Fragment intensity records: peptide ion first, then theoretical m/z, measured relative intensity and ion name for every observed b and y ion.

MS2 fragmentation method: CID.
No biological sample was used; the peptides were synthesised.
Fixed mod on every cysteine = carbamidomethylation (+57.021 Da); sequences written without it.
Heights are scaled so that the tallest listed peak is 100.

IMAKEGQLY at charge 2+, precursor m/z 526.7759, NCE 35
182.081 10 y1
245.132 24 b2
295.165 9 y2
316.169 7 b3
379.697 1 b7^2+
423.224 2 y3
436.239 30 b8^2+
444.264 3 b4
470.234 5 y8^2+
480.245 2 y4
573.307 2 b5
609.288 4 y5
630.328 2 b6
737.383 11 y6
758.387 15 b7
808.420 100 y7
871.471 24 b8
939.460 7 y8

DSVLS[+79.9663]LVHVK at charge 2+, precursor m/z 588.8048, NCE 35
203.066 5 b2
246.181 11 y2
298.200 3 y5^2+
302.135 15 b3
381.699 5 y6^2+
383.240 23 y3
415.219 13 b4
438.241 20 y7^2+
466.218 15 b8^2+
482.309 29 y4
487.775 32 y8^2+
515.752 16 b9^2+
531.291 100 y9^2+
582.217 3 b5
595.393 7 y5
695.301 3 b6
762.391 36 y6
794.370 3 b7
875.475 18 y7
931.428 9 b8
974.543 3 y8
1030.497 12 b9

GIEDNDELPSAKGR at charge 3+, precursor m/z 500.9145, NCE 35
171.113 10 b2
300.155 3 b3
308.182 8 y6^2+
364.724 6 y7^2+
415.182 1 b4
429.246 2 y8^2+
486.759 5 y9^2+
543.781 7 y10^2+
601.294 22 y11^2+
665.815 100 y12^2+

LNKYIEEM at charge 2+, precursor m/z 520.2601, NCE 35
150.058 15 y1
228.134 32 b2
260.150 2 b4^2+
279.101 23 y2
356.229 21 b3
381.213 1 b6^2+
406.697 5 y6^2+
408.144 41 y3
445.735 55 b7^2+
463.718 7 y7^2+
632.377 100 b5
684.291 48 y5
761.419 73 b6
812.386 77 y6
890.462 88 b7
926.429 24 y7

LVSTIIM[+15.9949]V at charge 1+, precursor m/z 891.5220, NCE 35
265.122 8 y2
300.192 1 b3
378.206 89 y3
401.239 6 b4
491.290 10 y4
514.324 72 b5
592.337 33 y5
627.408 88 b6
679.370 61 y6
774.443 100 b7
778.438 3 y7